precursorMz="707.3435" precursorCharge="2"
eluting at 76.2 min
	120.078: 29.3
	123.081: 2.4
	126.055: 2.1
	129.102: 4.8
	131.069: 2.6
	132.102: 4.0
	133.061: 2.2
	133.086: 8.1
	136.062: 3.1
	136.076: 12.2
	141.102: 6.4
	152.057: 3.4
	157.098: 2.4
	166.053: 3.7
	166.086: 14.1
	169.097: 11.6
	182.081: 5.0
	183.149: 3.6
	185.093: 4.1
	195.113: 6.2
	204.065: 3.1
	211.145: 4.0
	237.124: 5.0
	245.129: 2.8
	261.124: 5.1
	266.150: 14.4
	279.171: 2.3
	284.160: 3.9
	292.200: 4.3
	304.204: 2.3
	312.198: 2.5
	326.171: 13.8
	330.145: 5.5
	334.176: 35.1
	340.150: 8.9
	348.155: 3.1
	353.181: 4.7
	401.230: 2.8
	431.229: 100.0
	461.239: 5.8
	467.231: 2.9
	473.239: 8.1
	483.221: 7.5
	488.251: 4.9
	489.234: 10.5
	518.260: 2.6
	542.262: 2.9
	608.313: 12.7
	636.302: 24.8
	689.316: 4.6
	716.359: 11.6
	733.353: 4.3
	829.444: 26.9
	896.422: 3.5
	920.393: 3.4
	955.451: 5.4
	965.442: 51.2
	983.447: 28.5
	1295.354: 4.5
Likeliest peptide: FPIDYPYSPPAF, probability 99%
Chemical formula: C72H92N12O18
Protein: Ubiquitin-conjugating enzyme E2 R1 (CDC34, P49427)
Position in protein: 64-75
Organism: Homo sapiens
Order not fixed by the main ion series: F1-P2, I3-D4
Assigned peaks:
	120.078: 29.3 "imm F"
	123.081: 2.4 "?"
	126.055: 2.1 "?"
	129.102: 4.8 "?"
	131.069: 2.6 "?"
	132.102: 4.0 "?"
	133.061: 2.2 "?"
	133.086: 8.1 "?"
	136.062: 3.1 "?"
	136.076: 12.2 "imm Y"
	141.102: 6.4 "int(PA-CO)"
	152.057: 3.4 "?"
	157.098: 2.4 "int(SP-CO)"
	166.053: 3.7 "?"
	166.086: 14.1 "y1"
	169.097: 11.6 "int(PA)"
	182.081: 5.0 "?"
	183.149: 3.6 "int(PI-CO)"
	185.093: 4.1 "int(SP)"
	195.113: 6.2 "int(PP)"
	204.065: 3.1 "?"
	211.145: 4.0 "int(PI)"
	237.124: 5.0 "y2"
	245.129: 2.8 "b2"
	261.124: 5.1 "int(YP)"
	266.150: 14.4 "int(PPA)"
	279.171: 2.3 "?"
	284.160: 3.9 "?"
	292.200: 4.3 "?"
	304.204: 2.3 "?"
	312.198: 2.5 "?"
	326.171: 13.8 "int(PID)"
	330.145: 5.5 "int(PYS-H2O)"
	334.176: 35.1 "y3"
	340.150: 8.9 "?"
	348.155: 3.1 "int(PYS)"
	353.181: 4.7 "int(SPPA)"
	401.230: 2.8 "?"
	431.229: 100.0 "y4"
	461.239: 5.8 "?"
	467.231: 2.9 "?"
	473.239: 8.1 "b4"
	483.221: 7.5 "?"
	488.251: 4.9 "?"
	489.234: 10.5 "int(PIDY)"
	518.260: 2.6 "y5"
	542.262: 2.9 "int(PYSPP)"
	608.313: 12.7 "?"
	636.302: 24.8 "b5"
	689.316: 4.6 "?"
	716.359: 11.6 "?"
	733.353: 4.3 "b6"
	829.444: 26.9 "?"
	896.422: 3.5 "b7"
	920.393: 3.4 "?"
	955.451: 5.4 "a8"
	965.442: 51.2 "b8-H2O"
	983.447: 28.5 "b8"
	1295.354: 4.5 "?"

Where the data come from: The material is from Homo sapiens. Sample conditions: strain: C1R.B*35:01; material: B-lymphoblastoid cells; genotype: transfected with HLA-B*35:01; treatment: uninfected; extract: HLA class I peptides immunopurified with W6/32 antibody; fraction: pool 5. Protease digestion: not performed. The peptides were measured on Q Exactive.